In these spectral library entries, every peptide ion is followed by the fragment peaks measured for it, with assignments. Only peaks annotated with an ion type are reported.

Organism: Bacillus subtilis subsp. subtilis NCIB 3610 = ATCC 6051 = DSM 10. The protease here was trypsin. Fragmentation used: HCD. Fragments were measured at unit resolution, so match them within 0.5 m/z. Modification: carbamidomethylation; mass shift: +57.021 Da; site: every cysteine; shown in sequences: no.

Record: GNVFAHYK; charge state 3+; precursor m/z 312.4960
(310.18 100) [y2]
(518.20 97) [y4]
(447.12 69) [y3]
(259.79 68) [y4²⁺]
(333.36 47) [y5²⁺]
(519.21 38) [y4 iso1]
(665.25 36) [y5]
(448.16 16) [y3 iso1]
(292.14 14) [y2-H2O]
(666.18 13) [y5 iso1]
(254.08 8) [b3-NH3]
ID confidence: 95%